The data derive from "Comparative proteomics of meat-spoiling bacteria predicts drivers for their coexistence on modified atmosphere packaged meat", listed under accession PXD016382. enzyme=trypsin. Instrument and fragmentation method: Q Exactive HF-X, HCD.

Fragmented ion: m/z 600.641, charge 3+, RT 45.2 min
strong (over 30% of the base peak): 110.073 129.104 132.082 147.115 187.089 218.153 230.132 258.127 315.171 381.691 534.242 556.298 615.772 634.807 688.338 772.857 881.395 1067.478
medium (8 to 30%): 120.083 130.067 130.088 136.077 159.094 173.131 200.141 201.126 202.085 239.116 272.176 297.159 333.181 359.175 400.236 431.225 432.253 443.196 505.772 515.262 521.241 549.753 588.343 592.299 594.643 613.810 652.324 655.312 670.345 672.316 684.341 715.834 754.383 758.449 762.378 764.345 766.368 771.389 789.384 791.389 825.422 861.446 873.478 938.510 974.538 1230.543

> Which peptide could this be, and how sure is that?
(pyro)-QFTTLDTHDGIGVVDAK
Confidence: 99%

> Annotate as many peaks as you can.
110.073 (imm H), 120.083 (imm F), 129.104 (y_1-H2O), 130.088 (y_1-NH3), 147.115 (y_1), 200.141 (y_2-H2O), 201.126 (y_2-NH3), 218.153 (y_2), 315.171 (y_3-H2O), 333.181 (y_3), 432.253 (y_4), 443.196 (b_4-H2O), 505.772 (y_10 2+), 556.298 (y_11 2+), 588.343 (y_6), 613.810 (y_12 2+), 758.449 (y_8), 873.478 (y_9)
Likely interfering peptide: AWNSLYWDNHDQPR, charge 3, m/z 601.28; its peaks: 258.127 (b_2), 272.176 (y_2), 400.236 (y_3), 515.262 (y_4), 652.324 (y_5), 766.368 (y_6), 881.395 (y_7), 1067.478 (y_8), 1230.543 (y_9)